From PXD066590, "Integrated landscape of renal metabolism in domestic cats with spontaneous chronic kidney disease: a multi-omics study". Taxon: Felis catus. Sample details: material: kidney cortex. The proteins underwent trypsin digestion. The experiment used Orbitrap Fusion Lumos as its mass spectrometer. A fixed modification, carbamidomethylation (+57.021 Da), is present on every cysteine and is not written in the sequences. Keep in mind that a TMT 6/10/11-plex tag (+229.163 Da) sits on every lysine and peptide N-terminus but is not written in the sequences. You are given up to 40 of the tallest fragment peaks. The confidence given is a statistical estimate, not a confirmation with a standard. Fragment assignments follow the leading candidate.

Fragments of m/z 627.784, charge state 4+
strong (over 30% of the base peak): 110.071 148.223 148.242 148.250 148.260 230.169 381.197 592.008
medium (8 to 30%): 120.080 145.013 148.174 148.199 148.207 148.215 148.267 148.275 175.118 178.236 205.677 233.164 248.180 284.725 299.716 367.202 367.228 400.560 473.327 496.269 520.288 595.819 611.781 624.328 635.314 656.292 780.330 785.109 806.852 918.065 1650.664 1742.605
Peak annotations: 175.118 (y1 +R) | 367.228 (b1 +H) | 496.269 (b2 +E) | 624.328 (b3 +Q) | 381.197 (b4(2+) +H) | 780.330 (b10(2+)) | 520.288 (y4-64) | 635.314 (y5-64) | 611.781 (prec-64(4+)) | 110.071 (imm(H)) | 230.169 (tag ion)
Sequence: HEQHAWDHCEHLDYVM[Oxidation]R
Est. probability: 0.90
Could also be: none close
Explained intensity: 29%; Backbone bonds with an ion: 6 of 16; Protein match: NADH dehydrogenase [ubiquinone] 1 beta subcomplex subunit 7 (NDUFB7, A0ABI8AS26); Protein's organism: Felis catus; Observed mass: 2507.107 Da; Order not shown by the fragments: A5-E10, H11-M16